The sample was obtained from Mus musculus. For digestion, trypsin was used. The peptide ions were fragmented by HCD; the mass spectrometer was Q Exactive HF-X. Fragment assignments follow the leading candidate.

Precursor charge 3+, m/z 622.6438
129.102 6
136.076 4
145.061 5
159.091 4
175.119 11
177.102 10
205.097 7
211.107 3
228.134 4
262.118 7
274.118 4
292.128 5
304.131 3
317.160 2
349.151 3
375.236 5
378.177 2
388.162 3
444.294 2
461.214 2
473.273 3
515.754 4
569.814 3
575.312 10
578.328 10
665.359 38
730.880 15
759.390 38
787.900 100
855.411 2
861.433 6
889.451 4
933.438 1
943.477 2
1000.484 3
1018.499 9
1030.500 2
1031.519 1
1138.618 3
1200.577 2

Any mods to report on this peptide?
No reportable modification.

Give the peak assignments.
y1	175.119
y3	375.236
y5	575.312
y10++	578.328
y12++	665.359
y13++	730.880
y14++	759.390
y15++	787.900
y16++	861.433
b2	145.061
b3	292.128
b4	349.151
y10-NH3	1138.618
y10-NH3++	569.814
b3-H2O	274.118
b5-H2O	388.162
internal-GF-CO	177.102
internal-GF	205.097
internal-GFG	262.118

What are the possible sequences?
SGFGGMSSPVIRDAEVTR, 99%

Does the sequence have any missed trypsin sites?
1, namely after R12.

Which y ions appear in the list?
y1, y3, y5, y10, y12, y13, y14, y15 and y16.